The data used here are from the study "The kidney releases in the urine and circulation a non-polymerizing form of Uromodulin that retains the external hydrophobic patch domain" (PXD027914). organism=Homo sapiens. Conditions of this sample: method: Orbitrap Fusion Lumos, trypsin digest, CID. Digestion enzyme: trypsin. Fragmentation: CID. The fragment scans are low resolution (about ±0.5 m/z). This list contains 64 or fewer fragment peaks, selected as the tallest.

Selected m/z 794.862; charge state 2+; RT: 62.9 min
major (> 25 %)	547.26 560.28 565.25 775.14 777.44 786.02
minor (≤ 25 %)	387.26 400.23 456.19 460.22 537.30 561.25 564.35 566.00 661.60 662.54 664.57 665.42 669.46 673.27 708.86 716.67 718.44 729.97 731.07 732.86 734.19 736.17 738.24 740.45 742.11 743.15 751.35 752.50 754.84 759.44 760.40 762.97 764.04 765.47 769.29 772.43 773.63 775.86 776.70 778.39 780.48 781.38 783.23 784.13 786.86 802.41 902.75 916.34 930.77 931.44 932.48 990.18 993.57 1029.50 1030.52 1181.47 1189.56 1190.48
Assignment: IFM[Oxidation]SYEEIC[Carbamidomethyl]PQR
Posterior probability: 99%
Mods: oxidation on M3 and carbamidomethylation on C9
Chemical formula: C69H105N17O22S2
Calculated mass: 1587.7062 Da
Cleavages seen: 6 of 11
From protein: Follistatin-related protein 4 (FSTL4, Q6MZW2)
Measured neutral mass: 1587.709 Da
Residues the ladder does not order: I1-M3, S4-Y5, P10-R12
Assignments: 400.23: y3; 560.28: y4; 561.25: y4 iso1; 673.27: y5; 769.29: b6-18; 786.02: precursor-18(2+); 802.41: y6; 916.34: b7; 931.44: y7; 932.48: y7 iso1; 1029.50: b8; 1030.52: b8 iso1; 1181.47: y9; 1189.56: b9; 1190.48: b9 iso1